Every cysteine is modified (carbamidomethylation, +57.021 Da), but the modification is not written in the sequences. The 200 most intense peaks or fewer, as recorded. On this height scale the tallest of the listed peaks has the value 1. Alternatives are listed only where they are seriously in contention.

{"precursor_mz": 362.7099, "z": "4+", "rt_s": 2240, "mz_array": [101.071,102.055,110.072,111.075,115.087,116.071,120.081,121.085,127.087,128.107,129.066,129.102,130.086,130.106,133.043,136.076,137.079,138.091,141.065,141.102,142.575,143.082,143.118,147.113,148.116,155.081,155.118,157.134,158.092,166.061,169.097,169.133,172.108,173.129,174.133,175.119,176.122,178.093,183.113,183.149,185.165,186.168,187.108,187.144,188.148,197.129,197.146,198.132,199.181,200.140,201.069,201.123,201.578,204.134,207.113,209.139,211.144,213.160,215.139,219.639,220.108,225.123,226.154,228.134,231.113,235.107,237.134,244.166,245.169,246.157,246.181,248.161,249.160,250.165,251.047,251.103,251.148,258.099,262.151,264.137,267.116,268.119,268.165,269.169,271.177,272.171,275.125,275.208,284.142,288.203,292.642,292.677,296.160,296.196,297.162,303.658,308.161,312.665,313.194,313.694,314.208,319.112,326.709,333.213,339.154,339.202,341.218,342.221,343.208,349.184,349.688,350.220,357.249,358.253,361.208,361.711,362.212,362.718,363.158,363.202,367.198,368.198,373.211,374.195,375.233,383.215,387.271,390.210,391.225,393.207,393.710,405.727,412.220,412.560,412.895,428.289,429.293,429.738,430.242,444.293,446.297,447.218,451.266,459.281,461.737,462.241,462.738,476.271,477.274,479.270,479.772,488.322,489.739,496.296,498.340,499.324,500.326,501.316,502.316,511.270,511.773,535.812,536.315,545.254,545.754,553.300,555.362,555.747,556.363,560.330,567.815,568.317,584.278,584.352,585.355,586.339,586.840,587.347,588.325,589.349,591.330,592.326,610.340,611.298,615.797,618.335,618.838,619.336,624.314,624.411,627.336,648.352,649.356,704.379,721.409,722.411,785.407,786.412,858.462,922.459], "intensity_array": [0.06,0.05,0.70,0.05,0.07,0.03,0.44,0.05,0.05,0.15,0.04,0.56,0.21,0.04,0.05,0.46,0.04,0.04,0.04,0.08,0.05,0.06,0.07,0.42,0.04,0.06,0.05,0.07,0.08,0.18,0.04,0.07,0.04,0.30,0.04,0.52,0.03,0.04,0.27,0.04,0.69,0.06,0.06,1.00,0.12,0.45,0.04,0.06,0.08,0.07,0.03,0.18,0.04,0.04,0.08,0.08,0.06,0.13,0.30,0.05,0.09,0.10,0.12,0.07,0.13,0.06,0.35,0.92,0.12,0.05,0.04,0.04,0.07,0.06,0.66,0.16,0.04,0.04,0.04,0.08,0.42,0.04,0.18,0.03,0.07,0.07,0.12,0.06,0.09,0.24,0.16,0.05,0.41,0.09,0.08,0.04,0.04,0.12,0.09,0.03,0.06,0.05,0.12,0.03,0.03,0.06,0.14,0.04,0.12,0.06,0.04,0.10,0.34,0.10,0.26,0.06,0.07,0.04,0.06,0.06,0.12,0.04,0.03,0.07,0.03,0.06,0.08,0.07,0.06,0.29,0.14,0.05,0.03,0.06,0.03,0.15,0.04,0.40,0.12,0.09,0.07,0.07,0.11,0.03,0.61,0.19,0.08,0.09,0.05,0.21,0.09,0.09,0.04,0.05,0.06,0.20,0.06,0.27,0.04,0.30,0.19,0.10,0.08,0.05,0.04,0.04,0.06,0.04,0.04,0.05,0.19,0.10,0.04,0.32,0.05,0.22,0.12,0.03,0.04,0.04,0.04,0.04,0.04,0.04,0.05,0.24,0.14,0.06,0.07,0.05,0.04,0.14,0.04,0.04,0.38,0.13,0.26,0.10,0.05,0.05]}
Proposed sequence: LVTLVHHM(ox)GGVIR 99%
Formula: C64H110N20O16S; Mass error: -1.7 ppm; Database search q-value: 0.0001; Source protein: Protein ECT2 (Ect2, Q07139); Order taken from the database: L1-V2
Identified fragments:
mz,ion
110.072,Imm-H
111.075,Imm-H 13C
158.092,y1-NH3
175.119,y1
176.122,y1 13C
185.165,a2
186.168,a2 13C
213.160,b2
271.177,y2-NH3
288.203,y2
296.196,b3-H2O
308.161,y8+++
314.208,b3
350.220,int(LVH)
361.208,y7-CH4SO++
361.711,y7-CH4SO++ 13C
374.195,int(VHH)
387.271,y3
393.207,y7++
393.710,y7++ 13C
412.560,y11+++
412.895,y11+++ 13C
429.738,y8-CH4SO++
430.242,y8-CH4SO++ 13C
444.293,y4
451.266,int(TLVH)
461.737,y8++
462.241,y8++ 13C
462.738,y8++ 13C2
479.270,y9-CH4SO++
479.772,y9-CH4SO++ 13C
501.316,y5
502.316,y5 13C
511.270,y9++
511.773,y9++ 13C
535.812,y10-CH4SO++
536.315,y10-CH4SO++ 13C
567.815,y10++
568.317,y10++ 13C
584.352,y6-CH4SO
585.355,y6-CH4SO 13C
586.339,y11-CH4SO++
586.840,y11-CH4SO++ 13C
587.347,y11-CH4SO++ 13C2
618.335,y11++
618.838,y11++ 13C
619.336,y11++ 13C2
648.352,y6
649.356,y6 13C
721.409,y7-CH4SO
722.411,y7-CH4SO 13C
785.407,y7
786.412,y7 13C
922.459,y8

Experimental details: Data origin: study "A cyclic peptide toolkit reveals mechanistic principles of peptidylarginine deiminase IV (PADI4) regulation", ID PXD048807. The sample derives from Mus musculus. The sample: strain: E14 mouse embryonic stem cells; material: cell lysate; genotype: stable expression of human PADI4; extract: cyclic peptide pull-down. Protease for the digest: trypsin. The instrument in this experiment was Q Exactive; ions were fragmented by HCD.